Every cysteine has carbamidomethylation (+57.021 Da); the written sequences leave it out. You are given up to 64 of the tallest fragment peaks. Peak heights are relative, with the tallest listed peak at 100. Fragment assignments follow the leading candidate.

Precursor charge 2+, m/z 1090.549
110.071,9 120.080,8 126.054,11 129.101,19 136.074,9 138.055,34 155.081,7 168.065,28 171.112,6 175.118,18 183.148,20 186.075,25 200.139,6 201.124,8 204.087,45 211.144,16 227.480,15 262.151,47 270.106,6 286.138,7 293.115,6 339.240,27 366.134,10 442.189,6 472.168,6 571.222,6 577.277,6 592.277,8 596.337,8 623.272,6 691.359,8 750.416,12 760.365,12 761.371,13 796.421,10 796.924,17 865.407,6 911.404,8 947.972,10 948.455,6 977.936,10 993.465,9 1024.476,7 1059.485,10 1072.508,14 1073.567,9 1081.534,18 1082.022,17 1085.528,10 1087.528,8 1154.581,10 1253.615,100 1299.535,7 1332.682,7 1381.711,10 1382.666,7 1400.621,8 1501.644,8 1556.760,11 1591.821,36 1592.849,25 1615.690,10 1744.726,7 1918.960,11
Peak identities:
175.118,y1 +R
262.151,y2 +S
750.416,y6
1253.615,y10
1381.711,y11 +K
691.359,y11^2
1591.821,y13 +PL
796.421,y13^2
947.972,y16^2 +SSE
171.112,b2 +AV
286.138,b3 +D
1918.960,b17
442.189,b5-H2O
1081.534,parent-H2O^2
1082.022,parent-NH3^2
339.240,int. PLK
120.080,imm(F)
136.074,imm(Y)
796.924,y13^2+i
Best candidate: AVDSSEPLKPYQDFIIDSR
ID confidence: 0.90
Molecular formula: C97H150N24O33
Calculated mass: 2179.0797 Da
Explained intensity: 42%
Bond coverage: 8 of 18
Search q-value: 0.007
Neutral mass: 2179.083 Da
Residues whose order the peaks leave open: A1-V2, S4-E6, P7-L8, P10-D13, F14-D17

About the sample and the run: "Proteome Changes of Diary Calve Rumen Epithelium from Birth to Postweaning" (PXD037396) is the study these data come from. The origin of the sample is Bos taurus. Sample conditions: strain: Holstein; material: rumen epithelium. Cleaved with trypsin. MS/MS on Q Exactive HF, fragmentation by HCD.